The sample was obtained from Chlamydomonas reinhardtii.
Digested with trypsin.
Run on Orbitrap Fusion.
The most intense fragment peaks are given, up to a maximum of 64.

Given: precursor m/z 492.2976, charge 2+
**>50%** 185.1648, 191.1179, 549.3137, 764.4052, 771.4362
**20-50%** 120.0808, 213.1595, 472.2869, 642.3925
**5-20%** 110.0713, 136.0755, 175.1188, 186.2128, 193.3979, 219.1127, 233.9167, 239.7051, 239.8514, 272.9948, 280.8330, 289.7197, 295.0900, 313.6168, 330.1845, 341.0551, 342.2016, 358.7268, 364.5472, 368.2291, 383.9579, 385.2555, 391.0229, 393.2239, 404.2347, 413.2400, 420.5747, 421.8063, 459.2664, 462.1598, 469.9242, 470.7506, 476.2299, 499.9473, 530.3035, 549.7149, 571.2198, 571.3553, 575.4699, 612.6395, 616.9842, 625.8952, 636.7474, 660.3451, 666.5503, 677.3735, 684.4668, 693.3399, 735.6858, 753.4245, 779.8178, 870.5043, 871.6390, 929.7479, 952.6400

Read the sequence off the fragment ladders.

The neutral mass is 982.581 Da for the 2+ precursor at m/z 492.2976.

Here is the y series, read from the C-terminus and starting from water plus a proton (19.018):
y1 175.1188: +156.1010 = R
y3 385.2555: +210.1367 = perhaps L/I + P (order unknown)
y4 472.2869: +87.0314 = S
y5 571.3553: +99.0684 = V
y6 642.3925: +71.0372 = A
y7 771.4362: +129.0437 = E
y8 870.5043: +99.0681 = V
What remains between the final y ion and the whole peptide (MH+)? 113.08 = L/I

b ladder, read from the N-terminal end, beginning with a proton (1.007):
b2 213.1595: +212.1522 = perhaps L/I + V (order unknown)
b3 342.2016: +129.0421 = E
b4 413.2400: +71.0384 = A

From these steps alone: LVEAVS[gap 210.1367]R. Leu and Ile weigh the same, so both are written L.

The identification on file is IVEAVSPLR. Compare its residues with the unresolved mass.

210.1367 = PL (calculated 210.137)
Total: 982.581 Da calculated, 982.581 Da from the precursor.

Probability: 0.99
Marked peaks: 175.1188: y1; 385.2555: y3; 472.2869: y4; 571.3553: y5; 642.3925: y6; 771.4362: y7; 870.5043: y8; 213.1595: b2; 342.2016: b3; 413.2400: b4; 368.2291: y3-NH3; 753.4245: y7-H2O; 185.1648: a2